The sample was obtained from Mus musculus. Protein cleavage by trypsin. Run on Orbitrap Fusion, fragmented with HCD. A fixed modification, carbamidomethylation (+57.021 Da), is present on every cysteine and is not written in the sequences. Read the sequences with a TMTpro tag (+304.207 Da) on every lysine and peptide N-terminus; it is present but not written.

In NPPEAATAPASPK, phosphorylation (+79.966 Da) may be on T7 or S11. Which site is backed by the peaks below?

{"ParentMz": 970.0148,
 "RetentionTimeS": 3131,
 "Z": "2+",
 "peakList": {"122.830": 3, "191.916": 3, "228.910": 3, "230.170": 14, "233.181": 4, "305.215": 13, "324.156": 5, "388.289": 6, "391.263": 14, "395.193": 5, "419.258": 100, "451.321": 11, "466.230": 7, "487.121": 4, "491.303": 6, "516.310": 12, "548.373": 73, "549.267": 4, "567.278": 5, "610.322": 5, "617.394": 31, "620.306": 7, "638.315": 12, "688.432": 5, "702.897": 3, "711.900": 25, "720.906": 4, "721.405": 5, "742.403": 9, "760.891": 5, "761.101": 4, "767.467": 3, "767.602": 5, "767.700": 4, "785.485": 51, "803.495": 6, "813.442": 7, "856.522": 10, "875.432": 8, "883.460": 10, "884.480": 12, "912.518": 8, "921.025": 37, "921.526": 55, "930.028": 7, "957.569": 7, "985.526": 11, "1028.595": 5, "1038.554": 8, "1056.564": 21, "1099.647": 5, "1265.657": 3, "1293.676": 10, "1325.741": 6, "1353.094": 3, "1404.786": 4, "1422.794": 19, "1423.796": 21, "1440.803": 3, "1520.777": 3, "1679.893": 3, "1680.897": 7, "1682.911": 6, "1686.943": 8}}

The peptide is NPPEAATAPAS[Phospho]PK, with the modification on S11. When tested against y5+ at 883.460, b7+ at 985.526 and b8+ at 1056.564, the placement at S11 holds and the placement at T7 does not.

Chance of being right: 99%
Interpreted peaks: 305.22 (whole tag), 324.16 (int PPE), 391.26 (a1+), 395.19 (int PPEA), 419.26 (b1+), 451.32 (y1+), 466.23 (int PPEAA), 516.31 (b2+), 548.37 (y2+), 567.28 (int PPEAAT), 617.39 (y3-H3PO4+), 688.43 (y4-H3PO4+), 711.90 (y12-H3PO4++), 742.40 (b4+), 760.89 (y12++), 785.49 (y5-H3PO4+), 813.44 (b5+), 856.52 (y6-H3PO4+), 883.46 (y5+), 884.48 (b6+), 921.03 (prec-H3PO4++), 921.53 (prec-H3PO4++ isotope), 957.57 (y7-H3PO4+), 985.53 (b7+), 1038.55 (b8-H2O+), 1056.56 (b8+), 1099.65 (y9-H3PO4+), 1293.68 (b11-H3PO4+), 1325.74 (y11-H3PO4+), 1422.79 (y12-H3PO4+), 1423.80 (y12-H3PO4+ isotope), 1520.78 (y12+)